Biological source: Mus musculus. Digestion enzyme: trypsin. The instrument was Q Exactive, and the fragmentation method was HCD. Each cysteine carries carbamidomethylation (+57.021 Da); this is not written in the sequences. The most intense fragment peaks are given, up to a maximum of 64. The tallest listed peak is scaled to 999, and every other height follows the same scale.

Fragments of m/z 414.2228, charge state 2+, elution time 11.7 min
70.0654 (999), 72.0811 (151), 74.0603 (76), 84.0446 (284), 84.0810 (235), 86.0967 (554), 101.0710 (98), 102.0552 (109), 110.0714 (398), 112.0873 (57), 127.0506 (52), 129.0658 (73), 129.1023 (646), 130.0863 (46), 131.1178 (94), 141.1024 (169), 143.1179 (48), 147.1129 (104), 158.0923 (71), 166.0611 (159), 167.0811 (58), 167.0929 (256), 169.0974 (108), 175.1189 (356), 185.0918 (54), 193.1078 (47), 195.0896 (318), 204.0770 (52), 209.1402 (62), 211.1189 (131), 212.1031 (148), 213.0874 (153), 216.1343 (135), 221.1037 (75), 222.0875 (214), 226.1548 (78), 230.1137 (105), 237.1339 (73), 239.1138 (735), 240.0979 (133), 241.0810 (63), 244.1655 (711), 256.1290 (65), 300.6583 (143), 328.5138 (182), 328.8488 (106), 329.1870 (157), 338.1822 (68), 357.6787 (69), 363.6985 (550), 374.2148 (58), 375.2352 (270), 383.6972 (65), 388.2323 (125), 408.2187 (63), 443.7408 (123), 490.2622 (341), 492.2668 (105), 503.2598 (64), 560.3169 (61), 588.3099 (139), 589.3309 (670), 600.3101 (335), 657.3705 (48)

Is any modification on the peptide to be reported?
The answer is no.

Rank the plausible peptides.
THVDSLR
Estimated confidence: 99%

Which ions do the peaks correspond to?
175.1189 y1
375.2352 y3
490.2622 y4
589.3309 y5
363.6985 y6++
239.1138 b2
338.1822 b3
158.0923 y1-NH3
221.1037 b2-H2O
74.0603 a1
211.1189 a2
72.0811 immonium V
86.0967 immonium L/I
110.0714 immonium H
112.0873 immonium R-NH3